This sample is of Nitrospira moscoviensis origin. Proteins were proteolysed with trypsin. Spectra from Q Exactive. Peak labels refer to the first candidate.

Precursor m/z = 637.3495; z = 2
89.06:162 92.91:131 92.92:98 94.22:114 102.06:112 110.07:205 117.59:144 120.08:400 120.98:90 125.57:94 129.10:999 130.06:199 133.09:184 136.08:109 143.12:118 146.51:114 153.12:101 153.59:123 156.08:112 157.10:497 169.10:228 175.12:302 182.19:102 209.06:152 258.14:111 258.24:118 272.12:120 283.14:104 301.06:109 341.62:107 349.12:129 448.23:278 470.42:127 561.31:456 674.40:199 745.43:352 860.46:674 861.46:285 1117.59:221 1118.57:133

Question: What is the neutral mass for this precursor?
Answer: 1272.684 Da, where the mass equals 2 times (m/z − 1.00728).

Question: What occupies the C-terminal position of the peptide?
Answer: Arginine (R).

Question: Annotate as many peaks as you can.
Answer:
* 129.10 = a2
* 157.10 = b2
* 175.12 = y1
* 258.14 = internal SGL
* 283.14 = b4-H2O
* 448.23 = y4
* 561.31 = y5
* 674.40 = y6
* 745.43 = y7
* 860.46 = y8
* 1117.59 = y11

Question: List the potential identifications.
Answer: GVSGLDALLAAMR, probability 99%

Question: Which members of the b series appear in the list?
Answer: b2.